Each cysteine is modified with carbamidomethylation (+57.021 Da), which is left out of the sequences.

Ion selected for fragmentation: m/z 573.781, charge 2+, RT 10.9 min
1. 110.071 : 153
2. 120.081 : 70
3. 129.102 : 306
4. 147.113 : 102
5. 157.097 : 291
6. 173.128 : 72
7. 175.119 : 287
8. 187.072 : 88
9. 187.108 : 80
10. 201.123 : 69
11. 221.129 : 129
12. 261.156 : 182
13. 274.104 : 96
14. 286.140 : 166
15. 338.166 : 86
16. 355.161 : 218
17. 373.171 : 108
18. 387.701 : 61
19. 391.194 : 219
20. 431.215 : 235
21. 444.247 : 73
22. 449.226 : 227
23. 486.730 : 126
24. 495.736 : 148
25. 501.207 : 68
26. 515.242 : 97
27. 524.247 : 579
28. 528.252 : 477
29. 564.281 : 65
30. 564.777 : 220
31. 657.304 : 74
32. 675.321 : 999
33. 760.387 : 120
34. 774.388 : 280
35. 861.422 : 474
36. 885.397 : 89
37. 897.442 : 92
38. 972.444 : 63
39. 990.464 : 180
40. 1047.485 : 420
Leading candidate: VGESVFHTDR
Chance of being right: 0.99
Modifications: none; Explained intensity: 84%; Neutral mass: 1145.547 Da; Stretches of unproven order: T8-D9
Matched peaks: imm. H at 110.071; imm. F at 120.081; a2 at 129.102; b2 at 157.097; y1 at 175.119; GE internal at 187.072; SV internal at 187.108; GES internal at 274.104; b3 at 286.140; y5 2+ at 338.166; b4-H2O at 355.161; b4 at 373.171; y6 2+ at 387.701; y3 at 391.194; y7 2+ at 431.215; b9 2+ at 486.730; y8 2+ at 495.736; FHTD internal at 501.207; y9-H2O 2+ at 515.242; y9 2+ at 524.247; y4 at 528.252; p-H2O 2+ at 564.777; y5 at 675.321; y6 at 774.388; y7 at 861.422; b9 at 972.444; y8 at 990.464; y9 at 1047.485

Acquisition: This sample is of Scophthalmus maximus origin. Experimental condition: material: liver lipid droplets; time: 48 hours post-injection; treatment: PBS injection (control). Proteins were subjected to digestion with trypsin. Spectra from Q Exactive HF, fragmentation method HCD.